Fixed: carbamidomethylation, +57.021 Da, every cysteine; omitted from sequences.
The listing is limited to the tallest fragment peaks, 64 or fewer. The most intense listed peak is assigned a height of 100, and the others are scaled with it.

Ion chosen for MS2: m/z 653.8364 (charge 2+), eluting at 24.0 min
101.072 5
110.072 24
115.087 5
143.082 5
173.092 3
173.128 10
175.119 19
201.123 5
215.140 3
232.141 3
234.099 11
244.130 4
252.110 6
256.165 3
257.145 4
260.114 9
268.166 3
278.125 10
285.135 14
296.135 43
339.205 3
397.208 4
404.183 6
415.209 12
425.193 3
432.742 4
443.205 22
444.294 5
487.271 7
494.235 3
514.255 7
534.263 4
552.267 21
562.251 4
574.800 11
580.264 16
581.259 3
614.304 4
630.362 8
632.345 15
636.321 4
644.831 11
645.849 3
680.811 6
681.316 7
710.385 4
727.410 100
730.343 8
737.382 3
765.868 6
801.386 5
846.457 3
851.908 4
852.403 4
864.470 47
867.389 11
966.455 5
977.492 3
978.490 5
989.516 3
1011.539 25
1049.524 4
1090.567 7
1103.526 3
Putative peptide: GTHFHPGELVGR (firm, 99%)
Calculated mass: 1305.6578 Da
Cleavages seen: 8 of 11
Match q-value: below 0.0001
Neutral mass: 1305.658 Da
Residues the ladder does not order: G1-T2, G7-E8, L9-V10
Peak assignments:
ion	m/z
immonium H	110.072
y1	175.119
y2	232.141
b3-H2O	278.125
int. HF	285.135
b3	296.135
int. PGEL	397.208
a4	415.209
b4-H2O	425.193
y8++	432.742
b4	443.205
y4	444.294
a5	552.267
b5-H2O	562.251
y10++	574.800
b5	580.264
y6	630.362
precursor-H2O++	644.831
y7-NH3	710.385
y7	727.410
y8-H2O	846.457
y8	864.470
y9	1011.539

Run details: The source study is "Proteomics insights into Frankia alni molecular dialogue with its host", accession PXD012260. Taxon: Frankia alni ACN14a. Recorded for this sample: strain: ACN14a. Proteolysis: trypsin. For these measurements the instrument was Q Exactive.